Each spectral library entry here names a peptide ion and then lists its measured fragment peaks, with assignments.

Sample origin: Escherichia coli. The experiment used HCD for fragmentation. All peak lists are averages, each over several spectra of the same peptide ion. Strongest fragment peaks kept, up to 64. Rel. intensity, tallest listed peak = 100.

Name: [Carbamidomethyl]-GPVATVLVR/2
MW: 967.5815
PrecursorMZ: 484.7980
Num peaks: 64
70.066 62 Imm-P
72.082 52 Imm-V
73.156 3
73.161 3
84.046 3
84.082 44
86.098 47 Imm-L/I
87.057 7 a(1)
101.072 2
102.056 3
110.073 12
120.082 6
127.088 3
129.104 9
130.087 4
136.077 4
139.088 30
143.119 23 VA-CO internal
147.114 4
155.082 3
157.134 2
158.094 4 y(1)-NH3
167.083 18
169.135 24 PV-CO internal
171.114 4 VA internal
175.120 26 y(1)
184.110 25 a(2)
195.077 2
197.130 13 PV internal
212.105 20 b(2)
215.115 4
232.142 8
238.157 12
239.115 3
242.188 5
254.152 6
257.162 3 y(2)-NH3
266.152 29
268.168 3 PVA internal
274.189 6 y(2)
283.179 11 a(3)
311.174 10 b(3)
331.212 9
337.191 7
365.183 5
370.249 4 y(3)-NH3
382.211 3 b(4)
385.248 2 ATVL internal
387.274 12 y(3)
402.249 23
407.244 2
420.227 4
427.779 3 y(8)^2
508.291 3
515.333 5
519.295 3
572.355 11
587.392 52 y(5)
640.418 6 y(6)-H2O
658.430 100 y(6)
716.405 3
739.487 3 y(7)-H2O
757.498 39 y(7)
854.549 2 y(8)
ID confidence: confident

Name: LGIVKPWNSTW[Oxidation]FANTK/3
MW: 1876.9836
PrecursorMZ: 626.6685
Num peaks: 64
130.065 71
130.086 30 y(1)-NH3
130.106 18
136.076 52
143.118 51 a(2)
147.113 54 y(1)
157.133 18
159.092 27 Imm-W
170.061 19
171.113 84 b(2)
175.087 38
175.119 40
183.150 19
185.165 33
199.108 21
199.181 36
201.124 46
227.103 33
227.175 24
228.171 67 VK internal
229.118 32
233.165 44
240.098 44
248.161 38 y(2)
258.108 32
263.103 30
270.181 26 GIV internal
284.139 35 PW internal
284.196 60 b(3)
325.187 23
345.218 30
353.182 33
355.271 22
362.205 41 y(3)
376.187 17
377.194 18
382.690 84 y(6)-H2O^2
398.183 27 PWN internal
433.240 57 y(4)
517.308 22
580.310 82 y(5)
589.278 20
617.297 20
676.310 27
684.321 28 y(11)^2
684.824 32 y(11)^2 isotope
698.841 51
732.385 23
747.345 35
748.366 38 y(12)^2
764.370 100 y(6)-H2O
782.383 52 y(6)
795.412 23
882.956 27 y(15)^2
883.445 53 y(15)^2 isotope
906.456 34
910.420 34
970.460 28 y(8)
1020.477 27
1084.505 23 y(9)
1128.579 49
1249.596 25
1350.608 26 y(11)-NH3
1367.636 76 y(11)
ID confidence: confident

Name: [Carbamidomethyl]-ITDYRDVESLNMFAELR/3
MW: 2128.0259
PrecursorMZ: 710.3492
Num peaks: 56
147.114 14
157.135 8
159.093 17
169.098 12
169.135 14
173.129 12
175.120 32 y(1)
177.104 9
183.113 11
185.130 15
186.088 11
199.146 21
199.182 12
201.125 19
215.140 10
217.137 10
226.121 12
226.158 8
227.176 12
228.138 10
233.167 97
244.168 19 a(2)
254.152 11 b(2)-H2O
261.162 100
272.163 15 b(2)
288.205 45 y(2)
299.175 13
315.205 60
316.090 10
374.245 20
412.257 12
430.234 18
488.283 30 y(4)
513.362 9
514.304 10
542.305 11
635.357 53 y(5)
732.346 9
748.370 43 y(6)-H2O
765.364 14
766.387 25 y(6)
861.450 18
863.427 11 y(7)-NH3
865.405 10
871.925 18 y(14)^2
880.448 49 y(7)
929.466 13 y(15)^2
930.450 13
975.489 38 y(8)-H2O
979.978 10 y(16)^2
1046.545 50
1047.535 14
1049.498 15 b(8)
1118.516 21 b(9)-H2O
1136.523 24 b(9)
1159.613 32
ID confidence: confident